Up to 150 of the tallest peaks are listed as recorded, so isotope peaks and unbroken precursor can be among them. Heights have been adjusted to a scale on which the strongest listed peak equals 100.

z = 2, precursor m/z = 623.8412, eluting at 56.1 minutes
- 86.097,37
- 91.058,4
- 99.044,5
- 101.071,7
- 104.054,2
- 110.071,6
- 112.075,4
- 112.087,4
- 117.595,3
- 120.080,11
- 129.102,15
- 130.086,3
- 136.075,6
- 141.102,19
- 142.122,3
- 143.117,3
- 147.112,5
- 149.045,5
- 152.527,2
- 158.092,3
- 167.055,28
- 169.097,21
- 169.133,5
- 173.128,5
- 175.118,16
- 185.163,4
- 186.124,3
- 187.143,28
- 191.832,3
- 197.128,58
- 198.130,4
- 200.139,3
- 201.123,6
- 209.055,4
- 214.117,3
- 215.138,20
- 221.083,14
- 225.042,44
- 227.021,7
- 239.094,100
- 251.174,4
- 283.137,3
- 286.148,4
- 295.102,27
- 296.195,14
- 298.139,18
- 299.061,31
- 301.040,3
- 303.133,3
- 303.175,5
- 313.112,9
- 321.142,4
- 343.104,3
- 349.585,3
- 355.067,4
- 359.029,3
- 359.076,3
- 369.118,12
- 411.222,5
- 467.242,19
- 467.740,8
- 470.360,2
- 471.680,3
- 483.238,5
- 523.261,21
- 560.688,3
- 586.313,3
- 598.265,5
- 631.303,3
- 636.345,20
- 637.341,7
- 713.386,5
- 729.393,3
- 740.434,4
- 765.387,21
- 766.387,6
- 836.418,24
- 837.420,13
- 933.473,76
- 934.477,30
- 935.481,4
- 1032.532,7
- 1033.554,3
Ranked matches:
1. LTVPAELGYGAR (confidence 99%)
Modifications: none
Molecular formula: C56H91N15O17
Calculated mass: 1245.6717 Da
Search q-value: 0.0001
Source protein: Peptidyl-prolyl cis-trans isomerase (fbp, A0A0K2G7T4)
Protein positions: 113-124
Order not shown by the fragments: L1-T2, G8-Y9, G10-A11
Identified fragments:
86.097 → imm. L/I
112.087 → imm. R-NH3
136.075 → imm. Y
141.102 → int(PA-CO)
158.092 → y1-NH3
169.097 → int(PA)
173.128 → int(TV-CO)
175.118 → y1
187.143 → a2
197.128 → b2-H2O
198.130 → b2-H2O isotope
201.123 → int(TV)
215.138 → b2
286.148 → y3-NH3
296.195 → b3-H2O
298.139 → int(PAE)
303.175 → y3
411.222 → int(PAEL)
467.242 → y9++
467.740 → y9++ isotope
523.261 → y5
631.303 → int(PAELGY)
636.345 → y6
765.387 → y7
766.387 → y7 isotope
836.418 → y8
837.420 → y8 isotope
933.473 → y9
934.477 → y9 isotope
935.481 → y9 2nd isotope

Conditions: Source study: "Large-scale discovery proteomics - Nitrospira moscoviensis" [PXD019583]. The sample was sourced from Nitrospira moscoviensis. Protease: trypsin. The instrument used was Q Exactive.